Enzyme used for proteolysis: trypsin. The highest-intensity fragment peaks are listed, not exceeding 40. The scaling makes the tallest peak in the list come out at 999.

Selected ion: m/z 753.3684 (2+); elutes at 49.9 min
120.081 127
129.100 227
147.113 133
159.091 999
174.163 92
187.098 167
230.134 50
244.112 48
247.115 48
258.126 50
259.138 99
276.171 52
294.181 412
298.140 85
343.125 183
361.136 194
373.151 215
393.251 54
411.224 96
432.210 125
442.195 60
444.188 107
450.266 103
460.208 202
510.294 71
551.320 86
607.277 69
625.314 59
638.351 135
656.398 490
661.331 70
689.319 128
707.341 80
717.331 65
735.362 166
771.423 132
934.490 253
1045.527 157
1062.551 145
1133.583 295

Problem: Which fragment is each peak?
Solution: 147.113 -> y1+; 656.398 -> y6+; 771.423 -> y7+; 934.490 -> y8+; 1062.551 -> y9+; 1133.583 -> y10+; 373.151 -> b3+; 444.188 -> b4+; 1045.527 -> y9-NH3+; 258.126 -> int AW; 298.140 -> int PAE; 411.224 -> int PAEL; 510.294 -> int PAELV; 159.091 -> imm(W)

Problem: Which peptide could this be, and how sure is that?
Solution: DAWAQYDPAELVK
Confidence in the match: 0.99

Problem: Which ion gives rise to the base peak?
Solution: mz=159.091; ion=imm(W); description=the immonium ion of tryptophan

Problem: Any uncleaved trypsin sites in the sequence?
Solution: Count: 0.

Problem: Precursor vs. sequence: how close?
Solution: A theoretical m/z of 753.3672 puts the error at +1.6 ppm.

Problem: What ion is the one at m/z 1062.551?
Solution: The ion observed at m/z 1062.551 is y9+. It represents the last 9 residues (QYDPAELVK), charge 1+.